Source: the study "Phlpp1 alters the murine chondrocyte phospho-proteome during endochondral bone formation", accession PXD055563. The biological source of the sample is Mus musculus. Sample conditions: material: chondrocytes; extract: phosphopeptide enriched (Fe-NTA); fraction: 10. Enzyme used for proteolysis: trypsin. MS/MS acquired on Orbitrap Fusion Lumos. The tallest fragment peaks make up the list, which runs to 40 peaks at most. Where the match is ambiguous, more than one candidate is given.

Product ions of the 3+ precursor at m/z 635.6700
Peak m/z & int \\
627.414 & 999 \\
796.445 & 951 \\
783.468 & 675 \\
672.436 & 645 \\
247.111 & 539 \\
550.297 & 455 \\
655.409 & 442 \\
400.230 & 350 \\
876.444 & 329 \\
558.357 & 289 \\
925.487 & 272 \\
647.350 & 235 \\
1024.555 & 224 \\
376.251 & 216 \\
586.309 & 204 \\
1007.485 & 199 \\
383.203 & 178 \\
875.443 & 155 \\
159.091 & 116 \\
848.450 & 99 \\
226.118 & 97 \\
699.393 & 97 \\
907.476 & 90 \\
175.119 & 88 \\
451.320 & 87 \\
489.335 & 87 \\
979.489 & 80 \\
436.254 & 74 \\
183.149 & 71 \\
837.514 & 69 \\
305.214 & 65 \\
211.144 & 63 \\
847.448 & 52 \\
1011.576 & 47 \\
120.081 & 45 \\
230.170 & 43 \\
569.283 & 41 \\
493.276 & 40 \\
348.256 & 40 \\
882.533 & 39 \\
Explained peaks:
y6+	796.445
b5-H3PO4+	783.468
b4-H3PO4+	655.409
y3+	400.230
b3-H3PO4+	558.357
y7+	925.487
y8+	1024.555
b1+	376.251
y4+	586.309
y3-NH3+	383.203
immonium W	159.091
int(PQ)	226.118
y5+	699.393
y7-H2O+	907.476
y1+	175.119
b2+	489.335
int(PL-CO)	183.149
tag ion	305.214
int(PL)	211.144
b7-H3PO4+	1011.576
y4-NH3+	569.283
a1+	348.256
b6-H3PO4+	882.533
Top hit: [TMTpro]-ALS[Phospho]PQVEPLWPQR
Certainty: 99%
Could also be: none
PTMs: a TMTpro tag on the N-terminus and phosphorylation on S3 | Explained intensity: 53% | Backbone bonds with an ion: 9 of 12 | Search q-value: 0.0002 | Source protein: Homeobox and leucine zipper protein Homez (Homez, Q80W88) | Location: 316-328 | Protein's organism: Mus musculus | Observed mass: 1903.988 Da | Order not fixed by the main ion series: S3-Q5, P11-Q12